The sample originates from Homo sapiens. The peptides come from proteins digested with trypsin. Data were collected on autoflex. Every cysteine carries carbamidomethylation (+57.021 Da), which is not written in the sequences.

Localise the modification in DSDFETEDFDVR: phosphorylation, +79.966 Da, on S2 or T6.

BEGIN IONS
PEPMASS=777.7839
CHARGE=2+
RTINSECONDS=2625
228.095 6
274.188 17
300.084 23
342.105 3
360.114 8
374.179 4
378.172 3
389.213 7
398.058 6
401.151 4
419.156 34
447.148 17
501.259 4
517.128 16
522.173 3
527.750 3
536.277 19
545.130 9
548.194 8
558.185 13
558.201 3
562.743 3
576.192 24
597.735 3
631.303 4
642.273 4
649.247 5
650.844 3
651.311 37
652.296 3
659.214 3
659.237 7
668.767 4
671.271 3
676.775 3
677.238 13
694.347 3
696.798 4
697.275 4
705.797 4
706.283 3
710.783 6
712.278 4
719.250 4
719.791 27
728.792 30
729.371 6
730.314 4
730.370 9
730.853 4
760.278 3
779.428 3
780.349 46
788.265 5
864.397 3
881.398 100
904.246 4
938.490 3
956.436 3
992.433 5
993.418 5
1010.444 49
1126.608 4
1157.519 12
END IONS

So it is S2: DS(+79.97)DFETEDFDVR. The ion evidence from y7 at 881.398, y8 at 1010.444 and y9 at 1157.519 matches a modified S2 and not a modification on T6.

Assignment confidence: very high
Annotated peaks: 274.188 (y2), 300.084 (b3-H3PO4), 389.213 (y3), 398.058 (b3), 447.148 (b4-H3PO4), 517.128 (a4), 536.277 (y4), 545.130 (b4), 576.192 (b5-H3PO4), 651.311 (y5), 671.271 (y11-H3PO4^2+), 677.238 (b6-H3PO4), 728.792 (prec-H3PO4^2+), 780.349 (y6), 881.398 (y7), 904.246 (b7), 992.433 (y8-H2O), 993.418 (y8-NH3), 1010.444 (y8), 1157.519 (y9)